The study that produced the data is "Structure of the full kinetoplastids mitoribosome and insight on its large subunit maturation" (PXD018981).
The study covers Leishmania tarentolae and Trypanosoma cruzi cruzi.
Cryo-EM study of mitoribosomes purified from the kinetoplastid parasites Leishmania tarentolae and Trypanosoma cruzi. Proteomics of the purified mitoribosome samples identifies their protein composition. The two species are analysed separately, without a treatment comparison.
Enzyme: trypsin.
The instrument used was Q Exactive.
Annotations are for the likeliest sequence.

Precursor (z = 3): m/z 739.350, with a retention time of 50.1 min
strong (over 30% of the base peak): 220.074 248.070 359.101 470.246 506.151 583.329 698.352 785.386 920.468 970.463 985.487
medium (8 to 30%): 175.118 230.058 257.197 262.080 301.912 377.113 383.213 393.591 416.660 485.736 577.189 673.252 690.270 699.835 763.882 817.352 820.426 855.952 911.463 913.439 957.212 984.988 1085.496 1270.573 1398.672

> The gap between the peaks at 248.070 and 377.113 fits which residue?
The residue mass of glutamate (E) is 129.043, which matches the gap of 129.043.

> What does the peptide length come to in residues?
20 residues.

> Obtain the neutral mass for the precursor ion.
2215.028 Da; that is (m/z − 1.00728) times 3.

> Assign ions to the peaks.
y7 at 785.386, y9 at 970.463, y5 at 583.329, a2 at 220.074, b3-H2O at 359.101, y4 at 470.246, y18²⁺+i at 985.487, b2 at 248.070, y17²⁺ at 920.468, y6 at 698.352, b4 at 506.151, y13 at 1398.672, y1 at 175.118, b3 at 377.113, y14²⁺ at 763.882, y13²⁺ at 699.835, y12 at 1270.573, y16²⁺ at 855.952, b5 at 577.189, b6 at 690.270, b2-H2O at 230.058, y18²⁺ at 984.988, y10 at 1085.496, b15²⁺ at 817.352, y15²⁺ at 820.426, y17-H2O²⁺ at 911.463, y8 at 913.439, y9²⁺ at 485.736, y3 at 383.213, int(KK) at 257.197

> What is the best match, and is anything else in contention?
C[Carbamidomethyl]SEEALKKANDGQSDLSHAR
How sure: very high

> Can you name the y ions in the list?
y1, y3, y4, y5, y6, y7, y8, y9, y10, y12, y13, y14, y15, y16, y17 and y18.

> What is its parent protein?
LysM domain-containing protein (C4B63_188g53, A0A2V2UPC4, Trypanosoma cruzi), residues 634 to 653; it is shared, with other genes numbering 3.